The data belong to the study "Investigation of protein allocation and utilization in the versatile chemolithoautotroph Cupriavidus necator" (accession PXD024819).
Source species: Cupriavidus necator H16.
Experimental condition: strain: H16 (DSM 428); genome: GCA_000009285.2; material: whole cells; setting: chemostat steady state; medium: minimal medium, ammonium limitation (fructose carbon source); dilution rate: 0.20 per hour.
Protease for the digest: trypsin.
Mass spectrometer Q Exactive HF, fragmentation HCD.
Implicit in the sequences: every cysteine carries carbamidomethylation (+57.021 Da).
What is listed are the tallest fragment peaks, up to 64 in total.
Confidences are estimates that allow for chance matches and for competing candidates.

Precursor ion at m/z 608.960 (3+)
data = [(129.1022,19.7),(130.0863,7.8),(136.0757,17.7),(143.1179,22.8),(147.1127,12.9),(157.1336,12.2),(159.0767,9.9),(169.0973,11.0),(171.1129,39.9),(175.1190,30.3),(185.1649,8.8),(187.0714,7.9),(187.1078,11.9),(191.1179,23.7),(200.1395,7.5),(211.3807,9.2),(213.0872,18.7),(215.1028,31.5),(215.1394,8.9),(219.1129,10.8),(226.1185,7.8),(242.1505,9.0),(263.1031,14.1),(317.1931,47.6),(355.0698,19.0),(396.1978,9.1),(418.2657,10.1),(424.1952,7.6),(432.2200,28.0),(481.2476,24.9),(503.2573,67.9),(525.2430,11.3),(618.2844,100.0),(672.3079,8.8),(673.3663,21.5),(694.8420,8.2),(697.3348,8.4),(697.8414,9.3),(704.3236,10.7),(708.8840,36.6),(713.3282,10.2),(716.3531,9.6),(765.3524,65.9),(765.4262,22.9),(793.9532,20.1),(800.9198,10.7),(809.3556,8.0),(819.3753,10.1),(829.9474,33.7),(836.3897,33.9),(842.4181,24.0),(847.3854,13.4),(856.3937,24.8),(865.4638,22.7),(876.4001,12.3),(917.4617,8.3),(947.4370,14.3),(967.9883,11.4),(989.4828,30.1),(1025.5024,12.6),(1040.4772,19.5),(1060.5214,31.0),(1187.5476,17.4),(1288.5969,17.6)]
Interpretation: IGASAHTFGFAFDADAAR
Confidence: 0.99
Close rivals: -
Elemental formula: C82H117N23O25; Matched intensity: 57%; Protein match: Aminodeoxychorismate synthase component I (pabB, Q0K759); Order not fixed by the main ion series: S4-A5
Fragment matches:
143.1179 a2+
159.0767 internal AS
171.1129 b2+
175.1190 y1+
187.0714 internal DA
191.1179 internal FA-CO
219.1129 internal FA
242.1505 b3+
263.1031 internal FD
317.1931 y3+
432.2200 y4+
503.2573 y5+
618.2844 y6+
697.3348 b14++
697.8414 b14++ isotope
704.3236 y13-H2O++
713.3282 y13++
765.3524 y7+
836.3897 y8+
842.4181 b9+
847.3854 y17-H2O++
856.3937 y17++
989.4828 b10+
1040.4772 y10+
1060.5214 b11+
1187.5476 y11+
1288.5969 y12+